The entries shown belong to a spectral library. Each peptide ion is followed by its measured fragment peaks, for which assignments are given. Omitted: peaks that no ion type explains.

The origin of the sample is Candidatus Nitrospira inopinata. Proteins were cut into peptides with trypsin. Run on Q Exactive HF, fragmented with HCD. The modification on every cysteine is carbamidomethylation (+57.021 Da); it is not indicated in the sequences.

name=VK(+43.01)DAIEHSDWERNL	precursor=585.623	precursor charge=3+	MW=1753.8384
| peak_mz | Abundance | label |
| :--- | :--- | :--- |
| 127.087 | 804 | b2-H2O++ |
| 187.072 | 171 | int DA |
| 254.150 | 241 | b2-NH3 |
| 267.109 | 181 | int EH |
| 271.177 | 179 | b2 |
| 300.156 | 185 | int DAI |
| 402.247 | 223 | y3 |
| 519.744 | 250 | b9++ |
| 528.748 | 536 | y8++ |
| 531.290 | 146 | y4 |
| 593.269 | 239 | y9++ |
| 649.811 | 181 | y10++ |
| 685.326 | 393 | y11++ |
| 717.369 | 630 | y5 |
| 733.838 | 259 | y12-H2O++ |
| 742.843 | 974 | y12++ |
| 819.880 | 400 | y13-NH3++ |
| 832.396 | 391 | y6 |
| 919.428 | 999 | y7 |
| 1056.487 | 639 | y8 |
| 1185.531 | 481 | y9 |
//
Assignment confidence: 85%

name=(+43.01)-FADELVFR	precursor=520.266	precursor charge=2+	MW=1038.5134
| peak_mz | Abundance | label |
| :--- | :--- | :--- |
| 72.082 | 62 | imm(V) |
| 86.097 | 178 | imm(L/I) |
| 120.081 | 999 | imm(F) |
| 163.087 | 598 | a1 |
| 175.119 | 188 | y1 |
| 191.082 | 410 | b1 |
| 245.078 | 91 | int DE |
| 262.119 | 50 | b2 |
| 305.162 | 61 | y2-NH3 |
| 316.114 | 59 | int ADE |
| 322.188 | 148 | y2 |
| 421.257 | 151 | y3 |
| 534.341 | 198 | y4 |
| 663.384 | 231 | y5 |
| 778.411 | 443 | y6 |
| 849.448 | 371 | y7 |
//
Assignment confidence: 85%

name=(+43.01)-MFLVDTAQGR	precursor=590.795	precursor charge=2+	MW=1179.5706
| peak_mz | Abundance | label |
| :--- | :--- | :--- |
| 86.097 | 282 | imm(L/I) |
| 104.054 | 220 | imm(M) |
| 120.081 | 384 | imm(F) |
| 147.059 | 251 | a1 |
| 175.054 | 999 | b1 |
| 175.119 | 151 | y1 |
| 232.141 | 97 | y2 |
| 233.165 | 115 | int FL-CO |
| 261.161 | 87 | int FL |
| 322.123 | 914 | b2 |
| 360.200 | 78 | y3 |
| 431.237 | 133 | y4 |
| 435.207 | 215 | b3 |
| 532.285 | 496 | y5 |
| 647.312 | 741 | y6 |
| 728.366 | 52 | y7-H2O |
| 746.380 | 758 | y7 |
| 859.465 | 345 | y8 |
| 1006.533 | 176 | y9 |
//
Assignment confidence: 90%

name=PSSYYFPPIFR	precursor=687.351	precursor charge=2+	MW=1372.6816
| peak_mz | Abundance | label |
| :--- | :--- | :--- |
| 120.081 | 265 | imm(F) |
| 136.076 | 390 | imm(Y) |
| 157.097 | 321 | a2 |
| 167.082 | 141 | b2-H2O |
| 175.119 | 352 | y1 |
| 185.092 | 309 | b2 |
| 254.114 | 419 | b3-H2O |
| 272.125 | 214 | b3 |
| 407.193 | 178 | a4 |
| 417.177 | 119 | b4-H2O |
| 435.187 | 103 | b4 |
| 532.326 | 132 | y4 |
| 612.352 | 183 | y5-NH3 |
| 629.378 | 999 | y5 |
| 776.447 | 625 | y6 |
| 939.510 | 567 | y7 |
| 1102.576 | 214 | y8 |
| 1189.607 | 382 | y9 |
| 1276.639 | 298 | y10 |
//
Assignment confidence: 99%